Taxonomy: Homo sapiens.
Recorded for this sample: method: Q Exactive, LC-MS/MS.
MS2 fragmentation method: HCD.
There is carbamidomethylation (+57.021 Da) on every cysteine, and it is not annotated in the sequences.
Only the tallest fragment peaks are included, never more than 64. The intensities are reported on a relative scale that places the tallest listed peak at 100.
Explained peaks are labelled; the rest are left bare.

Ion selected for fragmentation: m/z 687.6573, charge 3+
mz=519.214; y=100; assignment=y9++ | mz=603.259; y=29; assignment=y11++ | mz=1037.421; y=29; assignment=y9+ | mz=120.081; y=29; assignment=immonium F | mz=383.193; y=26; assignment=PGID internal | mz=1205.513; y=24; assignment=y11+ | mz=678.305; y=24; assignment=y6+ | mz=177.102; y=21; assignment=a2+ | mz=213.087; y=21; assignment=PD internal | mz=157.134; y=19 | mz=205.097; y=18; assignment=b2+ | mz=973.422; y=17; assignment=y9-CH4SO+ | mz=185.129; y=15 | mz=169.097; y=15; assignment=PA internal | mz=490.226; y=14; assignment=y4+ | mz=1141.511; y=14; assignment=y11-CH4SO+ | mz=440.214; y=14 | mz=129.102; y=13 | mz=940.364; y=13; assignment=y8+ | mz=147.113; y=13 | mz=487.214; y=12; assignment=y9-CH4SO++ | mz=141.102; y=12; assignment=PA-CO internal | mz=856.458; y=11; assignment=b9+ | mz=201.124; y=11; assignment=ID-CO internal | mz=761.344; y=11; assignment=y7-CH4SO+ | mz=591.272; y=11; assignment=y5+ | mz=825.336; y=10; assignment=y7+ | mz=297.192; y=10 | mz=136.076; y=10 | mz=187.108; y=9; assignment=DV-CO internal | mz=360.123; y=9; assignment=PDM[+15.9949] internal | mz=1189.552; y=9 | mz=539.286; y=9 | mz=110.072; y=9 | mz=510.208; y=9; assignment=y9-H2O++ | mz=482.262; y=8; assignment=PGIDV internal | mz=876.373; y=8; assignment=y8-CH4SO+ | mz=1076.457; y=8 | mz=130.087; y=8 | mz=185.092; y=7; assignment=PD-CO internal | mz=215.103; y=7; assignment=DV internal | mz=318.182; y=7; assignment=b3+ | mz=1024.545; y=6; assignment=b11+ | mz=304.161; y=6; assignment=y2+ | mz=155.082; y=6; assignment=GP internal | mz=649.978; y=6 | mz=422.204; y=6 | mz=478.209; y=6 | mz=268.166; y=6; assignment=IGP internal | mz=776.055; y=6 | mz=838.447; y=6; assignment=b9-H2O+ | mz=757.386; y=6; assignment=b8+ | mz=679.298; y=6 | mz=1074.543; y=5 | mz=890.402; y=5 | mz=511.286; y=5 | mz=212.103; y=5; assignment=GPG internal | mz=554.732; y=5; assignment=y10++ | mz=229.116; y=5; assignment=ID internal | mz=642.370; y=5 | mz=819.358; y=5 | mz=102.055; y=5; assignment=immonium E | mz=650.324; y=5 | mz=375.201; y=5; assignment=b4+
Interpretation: GFIGPGIDVPAPDM[+15.9949]STGERE, 99%
Mods: oxidation on M14
Calculated mass: 2059.9521 Da
Error: -1.0 ppm
Matched intensity: 75%
From protein: Glutamate dehydrogenase 1, mitochondrial (GLUD1, P00367)
Protein's organism: Homo sapiens
Order not shown by the fragments: G1-F2, P5-D8, G17-E18, R19-E20